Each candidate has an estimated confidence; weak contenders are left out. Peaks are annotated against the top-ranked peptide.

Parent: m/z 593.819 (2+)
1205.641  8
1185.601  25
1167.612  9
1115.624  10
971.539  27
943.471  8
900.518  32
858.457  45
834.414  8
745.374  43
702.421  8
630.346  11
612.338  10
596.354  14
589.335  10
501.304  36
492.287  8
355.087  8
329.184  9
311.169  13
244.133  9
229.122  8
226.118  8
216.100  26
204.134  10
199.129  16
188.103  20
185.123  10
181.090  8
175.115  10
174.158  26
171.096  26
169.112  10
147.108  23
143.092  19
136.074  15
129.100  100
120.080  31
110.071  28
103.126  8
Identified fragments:
204.134 y2 +GK
501.304 y5 +PSI
630.346 y6 +E
745.374 y7 +D
858.457 y8 +I
971.539 y9 +L
216.100 b2 +NT
329.184 b3 +L
612.338 y6-H2O
311.169 b3-H2O
188.103 a2
Candidates, best first:
* NTLIDEPSIGK, secure, 99%
Elemental formula: C51H87N13O19
Monoisotopic mass: 1185.6241 Da
Backbone bonds with an ion: 6 of 10
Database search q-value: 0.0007
Neutral mass: 1185.623 Da
Order not fixed by the main ion series: N1-T2, P7-I9, G10-K11

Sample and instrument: Proteolysis: trypsin.